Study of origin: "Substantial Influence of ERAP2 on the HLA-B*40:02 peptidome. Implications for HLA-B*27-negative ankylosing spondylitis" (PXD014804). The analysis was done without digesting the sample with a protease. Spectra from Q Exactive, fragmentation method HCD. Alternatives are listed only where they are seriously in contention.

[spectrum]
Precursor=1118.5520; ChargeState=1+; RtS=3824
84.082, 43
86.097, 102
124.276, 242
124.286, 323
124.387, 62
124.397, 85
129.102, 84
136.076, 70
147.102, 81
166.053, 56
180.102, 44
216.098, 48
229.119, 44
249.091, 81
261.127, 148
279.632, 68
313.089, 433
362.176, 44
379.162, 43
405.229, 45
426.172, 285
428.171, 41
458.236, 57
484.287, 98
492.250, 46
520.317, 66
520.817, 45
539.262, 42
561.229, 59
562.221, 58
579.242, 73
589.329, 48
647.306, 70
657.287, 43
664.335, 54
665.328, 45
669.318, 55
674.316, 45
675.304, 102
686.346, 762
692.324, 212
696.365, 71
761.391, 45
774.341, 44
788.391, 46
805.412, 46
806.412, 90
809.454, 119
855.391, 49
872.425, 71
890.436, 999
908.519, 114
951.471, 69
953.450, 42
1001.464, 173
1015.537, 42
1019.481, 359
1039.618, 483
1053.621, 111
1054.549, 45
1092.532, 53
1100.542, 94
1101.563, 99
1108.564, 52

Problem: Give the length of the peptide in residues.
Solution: Residue count: 9.

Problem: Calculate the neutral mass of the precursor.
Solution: Neutral mass = 1 × (m/z − 1.00728) = 1117.545 Da.

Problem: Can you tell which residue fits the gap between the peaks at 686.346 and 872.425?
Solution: That is a gap of 186.079, so it matches tryptophan (W) (residue mass 186.079).

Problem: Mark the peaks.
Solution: y7+ at 890.436, y8+ at 1019.481, b2+ at 229.119, b4+ at 484.287, b6+ at 686.346, b7+ at 872.425, b8+ at 1001.464, y6-NH3+ at 774.341, b6-NH3+ at 669.318, b7-NH3+ at 855.391, precursor-H2O+ at 1100.542, internal VRSD at 458.236

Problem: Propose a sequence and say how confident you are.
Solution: VEVRSDWEV
Estimated probability: 99%

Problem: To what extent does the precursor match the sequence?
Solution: From the calculated m/z, 1118.5477, an error of +3.9 ppm follows.

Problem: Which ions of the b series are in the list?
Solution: b2, b4, b6, b7 and b8.

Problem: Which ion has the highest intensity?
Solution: You are looking at y7+ at m/z 890.436, which corresponds to the last 7 residues (VRSDWEV), charge 1+.